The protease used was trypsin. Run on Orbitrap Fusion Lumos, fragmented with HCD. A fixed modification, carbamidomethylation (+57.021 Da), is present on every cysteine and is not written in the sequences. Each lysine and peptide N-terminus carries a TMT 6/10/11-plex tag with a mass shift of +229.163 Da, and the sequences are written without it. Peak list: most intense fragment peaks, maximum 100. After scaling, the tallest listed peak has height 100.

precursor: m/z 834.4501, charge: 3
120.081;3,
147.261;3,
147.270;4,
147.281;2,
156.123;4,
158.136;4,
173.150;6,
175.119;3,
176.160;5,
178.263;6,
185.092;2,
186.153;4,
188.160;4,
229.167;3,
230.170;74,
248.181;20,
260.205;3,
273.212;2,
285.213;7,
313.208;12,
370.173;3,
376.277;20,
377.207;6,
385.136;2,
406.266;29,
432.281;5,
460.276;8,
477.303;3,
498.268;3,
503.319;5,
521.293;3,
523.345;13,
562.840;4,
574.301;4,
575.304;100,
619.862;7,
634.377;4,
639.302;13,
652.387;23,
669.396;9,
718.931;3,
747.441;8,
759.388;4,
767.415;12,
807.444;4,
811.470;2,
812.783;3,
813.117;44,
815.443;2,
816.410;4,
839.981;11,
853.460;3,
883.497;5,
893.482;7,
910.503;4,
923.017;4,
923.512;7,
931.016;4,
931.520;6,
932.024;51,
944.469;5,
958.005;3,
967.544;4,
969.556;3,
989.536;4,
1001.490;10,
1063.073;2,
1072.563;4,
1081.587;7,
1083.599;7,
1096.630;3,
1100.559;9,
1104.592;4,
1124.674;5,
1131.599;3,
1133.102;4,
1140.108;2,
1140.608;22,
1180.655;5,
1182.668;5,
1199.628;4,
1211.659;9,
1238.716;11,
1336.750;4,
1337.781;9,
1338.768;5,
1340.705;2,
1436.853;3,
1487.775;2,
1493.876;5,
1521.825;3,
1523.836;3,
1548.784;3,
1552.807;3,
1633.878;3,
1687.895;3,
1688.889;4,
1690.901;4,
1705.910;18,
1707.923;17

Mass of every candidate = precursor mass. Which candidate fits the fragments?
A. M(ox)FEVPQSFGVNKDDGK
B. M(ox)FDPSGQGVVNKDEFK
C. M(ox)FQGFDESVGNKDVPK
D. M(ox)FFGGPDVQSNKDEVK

B
b and y ions matched in the spectrum: 4 for A, 22 for B, 4 for C and 4 for D.

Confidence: 0.99
Fragment annotation: {"immonium F": 120.081, "cleaved tag": 230.170, "int. PSGQ": 370.173, "y1": 376.277, "b1": 377.207, "b2-CH4SO": 460.276, "y2": 523.345, "y5++": 562.840, "b3-CH4SO": 575.304, "y6++": 619.862, "y3-H2O": 634.377, "b3": 639.302, "y3": 652.387, "y7++": 669.396, "y8++": 718.931, "y9++": 747.441, "b5-CH4SO": 759.388, "y4": 767.415, "y10++": 811.470, "parent-CH4SO+++": 813.117, "b6-CH4SO": 816.410, "y11++": 839.981, "y12++": 883.497, "y13-H2O++": 923.017, "y13-NH3++": 923.512, "y13++": 932.024, "b7-CH4SO": 944.469, "y14++": 989.536, "b8-CH4SO": 1001.490, "y15++": 1063.073, "b9-CH4SO": 1100.559, "y5": 1124.674, "b10-CH4SO": 1199.628, "y6": 1238.716, "y7": 1337.781, "y8": 1436.853, "y9": 1493.876}